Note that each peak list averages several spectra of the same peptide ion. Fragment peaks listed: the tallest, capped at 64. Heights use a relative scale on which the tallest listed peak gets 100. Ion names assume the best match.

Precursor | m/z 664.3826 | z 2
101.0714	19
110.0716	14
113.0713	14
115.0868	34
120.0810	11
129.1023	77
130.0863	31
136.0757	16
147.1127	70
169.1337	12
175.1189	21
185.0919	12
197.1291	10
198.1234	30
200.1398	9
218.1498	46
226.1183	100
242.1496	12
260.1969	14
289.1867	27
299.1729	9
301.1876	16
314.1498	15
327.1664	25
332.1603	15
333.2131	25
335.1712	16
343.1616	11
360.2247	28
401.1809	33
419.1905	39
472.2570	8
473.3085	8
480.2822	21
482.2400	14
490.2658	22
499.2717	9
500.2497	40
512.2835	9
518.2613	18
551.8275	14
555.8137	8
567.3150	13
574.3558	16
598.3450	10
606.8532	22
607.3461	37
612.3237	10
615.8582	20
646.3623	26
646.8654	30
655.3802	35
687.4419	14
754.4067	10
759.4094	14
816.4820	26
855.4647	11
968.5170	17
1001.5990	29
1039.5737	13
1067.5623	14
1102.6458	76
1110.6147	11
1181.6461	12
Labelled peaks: 101.0714 [imm Q] | 129.1023 [y1-H2O] | 130.0863 [y1-NH3] | 147.1127 [y1] | 198.1234 [a2] | 200.1398 [y2-H2O] | 218.1498 [y2] | 226.1183 [b2] | 289.1867 [y3] | 299.1729 [a3] | 327.1664 [b3] | 360.2247 [y4] | 473.3085 [y5] | 512.2835 [b5] | 551.8275 [y11 2+] | 555.8137 [b11 2+] | 574.3558 [y6] | 606.8532 [y12-H2O 2+] | 607.3461 [y12-NH3 2+] | 615.8582 [y12 2+] | 655.3802 [p-H2O 2+] | 687.4419 [y7] | 754.4067 [b7] | 816.4820 [y8] | 855.4647 [b8] | 1001.5990 [y10] | 1039.5737 [b10] | 1102.6458 [y11] | 1110.6147 [b11] | 1181.6461 [b12]
Rank 1: PQTGKEITIAAAK
Est. probability: 99%
Competing matches: none in contention
Modified residues: none; Intensity explained: 58%; Bond coverage: 11 of 12; From protein: DNA-binding protein HU-beta (hupB, P0ACF4); Residues: 63-75; Organism: Escherichia coli; Order not shown by the fragments: G4-K5

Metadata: Species: Escherichia coli. The technique used to fragment the peptides was HCD.